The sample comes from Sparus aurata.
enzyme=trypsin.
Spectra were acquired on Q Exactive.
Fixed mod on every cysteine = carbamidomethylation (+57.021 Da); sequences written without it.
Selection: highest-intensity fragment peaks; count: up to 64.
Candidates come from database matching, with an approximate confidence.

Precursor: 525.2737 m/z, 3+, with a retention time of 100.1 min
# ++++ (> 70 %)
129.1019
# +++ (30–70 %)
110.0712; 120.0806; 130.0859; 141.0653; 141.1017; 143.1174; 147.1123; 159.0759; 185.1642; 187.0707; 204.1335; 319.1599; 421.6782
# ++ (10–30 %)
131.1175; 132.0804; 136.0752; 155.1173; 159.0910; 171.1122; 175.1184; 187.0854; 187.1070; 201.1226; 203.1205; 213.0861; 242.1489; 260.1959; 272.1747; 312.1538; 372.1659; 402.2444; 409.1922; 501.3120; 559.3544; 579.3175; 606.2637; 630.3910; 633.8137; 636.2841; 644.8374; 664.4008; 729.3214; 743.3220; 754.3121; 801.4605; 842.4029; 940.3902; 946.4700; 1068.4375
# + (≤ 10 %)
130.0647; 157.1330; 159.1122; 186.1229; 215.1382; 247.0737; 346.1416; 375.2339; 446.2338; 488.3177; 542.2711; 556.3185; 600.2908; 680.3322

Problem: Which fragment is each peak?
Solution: 147.11 = y1 +K; 260.20 = y2 +L; 204.13 = y3++ +F; 664.40 = y6 +GSL; 801.46 = y7 +H; 579.32 = y10++ +DLQ; 644.84 = y11++ +M; 187.07 = b2 +GE; 129.10 = y1-H2O; 130.09 = y1-NH3; 159.08 = a2; 346.14 = int. VMD; 110.07 = H immonium; 120.08 = F immonium

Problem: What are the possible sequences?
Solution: GEVMDLQHGSLFLK [very high, 99%]

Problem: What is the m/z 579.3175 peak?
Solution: What appears at m/z 579.3175 is y10++, namely the last 10 residues (DLQHGSLFLK), charge 2+.